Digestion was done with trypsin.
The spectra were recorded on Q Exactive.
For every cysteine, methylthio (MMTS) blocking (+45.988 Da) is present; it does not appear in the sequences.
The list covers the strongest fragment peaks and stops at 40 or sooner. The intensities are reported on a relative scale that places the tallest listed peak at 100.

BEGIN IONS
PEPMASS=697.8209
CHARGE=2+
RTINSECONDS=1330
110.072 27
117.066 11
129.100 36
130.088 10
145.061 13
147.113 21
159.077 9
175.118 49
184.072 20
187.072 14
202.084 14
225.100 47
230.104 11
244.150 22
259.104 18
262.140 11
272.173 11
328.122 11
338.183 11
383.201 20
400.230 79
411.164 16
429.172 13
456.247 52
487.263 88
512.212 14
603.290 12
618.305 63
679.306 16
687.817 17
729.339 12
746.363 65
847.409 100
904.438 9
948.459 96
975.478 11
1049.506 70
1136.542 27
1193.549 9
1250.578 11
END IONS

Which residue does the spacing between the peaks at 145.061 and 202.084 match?
The separation is 57.023, consistent with glycine (G) at residue mass 57.021.

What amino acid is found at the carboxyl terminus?
Arginine (R).

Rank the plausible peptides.
1. GSGGSTTTQMSPQR | 99%

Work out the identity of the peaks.
a2 = 117.066, b2 = 145.061, y1 = 175.118, b3-18 = 184.072, b3 = 202.084, b4 = 259.104, b5-18 = 328.122, y3-17 = 383.201, y3 = 400.230, b6-18 = 429.172, y4 = 487.263, y5 = 618.305, y6-17 = 729.339, y6 = 746.363, y7 = 847.409, y8 = 948.459, y9 = 1049.506, y10 = 1136.542, y11 = 1193.549, y12 = 1250.578

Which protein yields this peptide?
Integrin beta (ITGB3, A0A8V0ZXS8), residues 101 to 114; it is shared, with other genes numbering 1.

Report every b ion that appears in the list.
b2, b3 and b4.